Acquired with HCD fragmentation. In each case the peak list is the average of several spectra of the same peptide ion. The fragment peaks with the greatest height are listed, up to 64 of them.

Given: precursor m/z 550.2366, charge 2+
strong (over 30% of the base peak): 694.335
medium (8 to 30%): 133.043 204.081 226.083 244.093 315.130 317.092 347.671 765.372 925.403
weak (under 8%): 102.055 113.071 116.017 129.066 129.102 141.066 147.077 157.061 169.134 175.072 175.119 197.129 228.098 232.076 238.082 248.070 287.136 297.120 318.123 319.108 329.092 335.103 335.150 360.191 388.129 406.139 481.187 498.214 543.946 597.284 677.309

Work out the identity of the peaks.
{"Imm-C(cam)": 133.04, "a2+": 147.08, "b2-H2O+": 157.06, "internal PV-CO": 169.13, "b2+": 175.07, "y1+": 175.12, "internal PV": 197.13, "internal C[Carbamidomethyl]A-CO": 204.08, "internal C[Carbamidomethyl]A": 232.08, "internal SC[Carbamidomethyl]": 248.07, "b3-H2O+": 317.09, "y2-NH3+": 318.12, "internal SC[Carbamidomethyl]A": 319.11, "b3+": 335.10, "y2+": 335.15, "y5++": 347.67, "internal PVY": 360.19, "b4-H2O+": 388.13, "b4+": 406.14, "y3-NH3+": 481.19, "y3+": 498.21, "y4+": 597.28, "y5-NH3+": 677.31, "y5+": 694.34, "y6+": 765.37, "y7+": 925.40}

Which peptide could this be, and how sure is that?
SSC[Carbamidomethyl]APVYC[Carbamidomethyl]R - 0.99

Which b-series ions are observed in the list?
b2, b3 and b4.

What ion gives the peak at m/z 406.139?
m/z 406.139 is labelled b4+, which refers to the first 4 residues (SSCA), charge 1+.

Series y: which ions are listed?
y1, y2, y3, y4, y5, y6 and y7.

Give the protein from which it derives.
Keratin-associated protein 9-3 (KRTAP9-3, Q9BYQ3), residues 94 to 102; number of other genes with the same peptide: 5.